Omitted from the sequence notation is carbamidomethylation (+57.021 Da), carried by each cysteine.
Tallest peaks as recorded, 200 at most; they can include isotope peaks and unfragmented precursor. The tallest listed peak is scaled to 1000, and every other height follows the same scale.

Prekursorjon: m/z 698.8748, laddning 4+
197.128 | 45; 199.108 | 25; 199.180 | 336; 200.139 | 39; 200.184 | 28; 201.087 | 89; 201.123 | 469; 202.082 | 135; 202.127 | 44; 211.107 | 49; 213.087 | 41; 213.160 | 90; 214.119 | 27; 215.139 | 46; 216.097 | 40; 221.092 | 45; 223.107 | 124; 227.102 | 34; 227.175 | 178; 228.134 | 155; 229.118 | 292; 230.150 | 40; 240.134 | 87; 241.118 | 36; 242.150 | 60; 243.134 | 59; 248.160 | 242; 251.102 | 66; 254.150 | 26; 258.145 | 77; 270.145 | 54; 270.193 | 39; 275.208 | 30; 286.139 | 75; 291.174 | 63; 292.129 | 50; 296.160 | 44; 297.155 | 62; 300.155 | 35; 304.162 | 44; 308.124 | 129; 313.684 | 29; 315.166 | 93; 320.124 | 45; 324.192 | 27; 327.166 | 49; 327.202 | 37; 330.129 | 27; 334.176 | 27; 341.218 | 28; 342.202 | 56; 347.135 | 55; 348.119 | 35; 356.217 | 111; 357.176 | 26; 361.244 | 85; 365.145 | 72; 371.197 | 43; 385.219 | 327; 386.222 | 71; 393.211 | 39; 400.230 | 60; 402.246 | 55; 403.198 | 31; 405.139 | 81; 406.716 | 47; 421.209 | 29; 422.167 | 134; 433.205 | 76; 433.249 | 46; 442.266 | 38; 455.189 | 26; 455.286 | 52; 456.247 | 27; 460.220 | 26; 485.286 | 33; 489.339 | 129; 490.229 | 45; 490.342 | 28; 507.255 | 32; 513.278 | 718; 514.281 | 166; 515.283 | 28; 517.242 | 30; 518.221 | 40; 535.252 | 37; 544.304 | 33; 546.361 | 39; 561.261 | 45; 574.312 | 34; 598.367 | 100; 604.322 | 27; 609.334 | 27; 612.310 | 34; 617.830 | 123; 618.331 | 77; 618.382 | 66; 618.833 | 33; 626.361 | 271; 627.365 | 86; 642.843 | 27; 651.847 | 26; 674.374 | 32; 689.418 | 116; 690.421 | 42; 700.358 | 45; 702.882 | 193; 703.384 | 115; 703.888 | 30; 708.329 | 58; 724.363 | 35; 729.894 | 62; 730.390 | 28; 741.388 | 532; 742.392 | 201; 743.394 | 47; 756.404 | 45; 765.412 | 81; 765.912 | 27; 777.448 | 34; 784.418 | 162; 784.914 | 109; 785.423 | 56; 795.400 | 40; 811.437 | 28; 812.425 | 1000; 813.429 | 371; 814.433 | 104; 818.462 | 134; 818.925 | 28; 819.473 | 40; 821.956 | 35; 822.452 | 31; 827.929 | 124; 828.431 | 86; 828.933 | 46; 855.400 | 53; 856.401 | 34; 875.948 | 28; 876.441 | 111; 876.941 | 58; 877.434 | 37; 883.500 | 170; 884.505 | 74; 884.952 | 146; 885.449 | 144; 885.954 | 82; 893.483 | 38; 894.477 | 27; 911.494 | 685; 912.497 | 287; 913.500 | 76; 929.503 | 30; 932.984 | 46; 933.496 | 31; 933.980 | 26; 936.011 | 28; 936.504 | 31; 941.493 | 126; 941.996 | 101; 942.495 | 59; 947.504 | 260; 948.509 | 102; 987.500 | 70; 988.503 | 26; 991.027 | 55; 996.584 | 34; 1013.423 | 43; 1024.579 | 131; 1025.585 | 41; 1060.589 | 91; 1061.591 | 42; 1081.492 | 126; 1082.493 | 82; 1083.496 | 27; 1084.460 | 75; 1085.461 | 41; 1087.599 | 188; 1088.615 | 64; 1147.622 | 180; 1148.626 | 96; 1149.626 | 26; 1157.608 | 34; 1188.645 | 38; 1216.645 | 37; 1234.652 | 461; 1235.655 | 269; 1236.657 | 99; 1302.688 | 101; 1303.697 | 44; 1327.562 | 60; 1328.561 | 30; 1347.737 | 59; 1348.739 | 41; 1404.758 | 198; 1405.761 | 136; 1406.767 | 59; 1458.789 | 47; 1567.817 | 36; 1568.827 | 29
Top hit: RIDQIN[+0.9840]AVLNSYGISSIEEAEKITK (almost certain, 99%)
Modifications: deamidation on N6; Error: +3.5 ppm; Explained intensity: 77%; Backbone bonds with an ion: 22 of 24; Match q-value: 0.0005; Protein match: GGGtGRT protein (RIL182_01792, C7GFG3); Location: 10-34; Protein's organism: Roseburia intestinalis; Precursor neutral mass: 2791.470 Da; Order not shown by the fragments: R1-I2, T24-K25
Fragment assignments: 197.128 int. IT-H2O, 200.139 int. LN-CO, 201.087 int. EA, 201.123 int. IS, 202.082 int. NS, 202.127 int. IS+i, 213.160 int. VL, 215.139 int. IT, 221.092 int. YG, 223.107 int. SY-CO, 228.134 int. LN, 229.118 int. ID, 230.150 y2-H2O, 240.134 int. EK-H2O, 242.150 int. QI, 243.134 int. IE, 248.160 y2, 251.102 int. SY, 258.145 int. EK, 270.193 b2, 286.139 int. N[+0.9840]AV, 297.155 int. LNS-H2O, 300.155 int. IN[+0.9840]A, 308.124 int. SYG, 313.684 b5²⁺, 315.166 int. LNS, 327.202 int. VLN, 330.129 int. EEA, 334.176 int. YGI, 347.135 int. NSY-H2O, 357.176 int. IDQ, 361.244 y3, 365.145 int. NSY, 371.197 b6²⁺, 385.219 b3, 386.222 b3+i, 406.716 b7²⁺, 421.209 int. SYGI, 422.167 int. NSYG, 442.266 int. AEKI, 456.247 b8²⁺, 485.286 a4, 489.339 y4, 490.342 y4+i, 513.278 b4, 514.281 b4+i, 515.283 b4+2i, 574.312 y10²⁺, 598.367 a5, 604.322 b11-H2O²⁺, 609.334 b5-NH3, 617.830 y11²⁺, 618.331 y11²⁺+i, 618.382 y5, 618.833 y11²⁺+2i, 626.361 b5, 627.365 b5+i, 674.374 y12²⁺, 689.418 y6, 690.421 y6+i, 702.882 y13²⁺, 703.384 y13²⁺+i, 703.888 y13²⁺+2i, 724.363 b6-NH3, 741.388 b6, 742.392 b6+i, 743.394 b6+2i, 784.418 y14²⁺, 784.914 y14²⁺+i, 785.423 y14²⁺+2i, 795.400 b7-NH3, 812.425 b7, 813.429 b7+i, 814.433 b7+2i, 818.462 y7, 818.925 y15-H2O²⁺, 827.929 y15²⁺, 828.431 y15²⁺+i, 828.933 y15²⁺+2i, 875.948 y16-H2O²⁺, 876.441 y16-NH3²⁺, 876.941 y16-NH3²⁺+i, 883.500 a8, 884.505 a8+i, 884.952 y16²⁺, 885.449 y16²⁺+i, 885.954 y16²⁺+2i, 893.483 b8-H2O, 911.494 b8, 912.497 b8+i, 913.500 b8+2i, 932.984 y17-NH3²⁺, 941.493 y17²⁺, 941.996 y17²⁺+i, 942.495 y17²⁺+2i, 947.504 y8, 948.509 y8+i, 991.027 y18²⁺, 996.584 a9, 1024.579 b9, 1025.585 b9+i, 1060.589 y9, 1061.591 y9+i, 1147.622 y10, 1148.626 y10+i, 1149.626 y10+2i, 1216.645 y11-H2O, 1234.652 y11, 1235.655 y11+i, 1236.657 y11+2i, 1347.737 y12, 1348.739 y12+i, 1404.758 y13, 1405.761 y13+i, 1406.767 y13+2i, 1567.817 y14, 1568.827 y14+i

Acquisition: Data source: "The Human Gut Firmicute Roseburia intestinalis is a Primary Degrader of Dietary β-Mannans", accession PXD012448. Taxon: Roseburia intestinalis L1-82. The study asks how the gut Firmicute Roseburia intestinalis degrades dietary β-mannans. Cultures grown on YCFA with glucose or acetylated galactoglucomannan (AcGGM) as sole carbon source were compared by label-free proteomics of gel-fractionated proteins. Conditions of this sample: strain: L1-82; genome: PRJNA30005; medium: YCFA with 0.5% glucose; time: mid-exponential phase. The protease used was trypsin. The instrument was Q Exactive, and the fragmentation method was HCD.